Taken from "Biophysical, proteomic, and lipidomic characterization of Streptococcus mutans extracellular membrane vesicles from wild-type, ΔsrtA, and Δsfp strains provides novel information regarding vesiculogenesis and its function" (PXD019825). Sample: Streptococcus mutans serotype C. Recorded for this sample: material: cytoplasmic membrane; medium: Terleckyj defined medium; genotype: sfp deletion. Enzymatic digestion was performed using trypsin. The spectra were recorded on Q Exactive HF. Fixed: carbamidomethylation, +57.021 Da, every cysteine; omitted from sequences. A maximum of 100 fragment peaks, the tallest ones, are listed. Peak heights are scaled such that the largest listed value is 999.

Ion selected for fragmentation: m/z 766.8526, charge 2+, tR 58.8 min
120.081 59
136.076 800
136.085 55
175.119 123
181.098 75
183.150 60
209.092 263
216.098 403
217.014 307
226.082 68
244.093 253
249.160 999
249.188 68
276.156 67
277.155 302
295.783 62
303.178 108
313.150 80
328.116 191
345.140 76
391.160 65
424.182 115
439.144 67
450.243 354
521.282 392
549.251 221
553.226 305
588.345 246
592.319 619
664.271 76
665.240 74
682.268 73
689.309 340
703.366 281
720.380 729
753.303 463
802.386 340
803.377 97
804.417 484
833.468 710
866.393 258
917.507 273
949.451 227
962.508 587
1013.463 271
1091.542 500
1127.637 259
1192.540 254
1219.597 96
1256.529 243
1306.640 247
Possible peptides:
* YINEFLGM(+15.99)SADEK: 0.99
Mods: oxidation on M8; Monoisotopic mass: 1531.6865 Da; Intensity explained: 28%; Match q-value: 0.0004; Source protein: Glutamate--tRNA ligase (gltX, Q8DVX9); Position in protein: 128-140; Measured neutral mass: 1531.691 Da; Order taken from the database: Y1-I2, N3-E4, G7-M8, S9-D11, E12-K13
Peak annotations: 120.081 immonium F | 136.076 immonium Y | 249.160 a2 | 276.156 y2 | 277.155 b2 | 391.160 int NEF | 549.251 y5 | 689.309 y7-CH4SO | 753.303 y7 | 866.393 y8 | 1013.463 y9
Looks chimeric with: EPSQEELQAAFQR/2 at m/z 766.87, with 175.119 y1 | 303.178 y2 | 450.243 y3 | 521.282 y4 | 592.319 y5 | 720.380 y6 | 833.468 y7 | 962.508 y8 | 1091.542 y9 | 1306.640 y11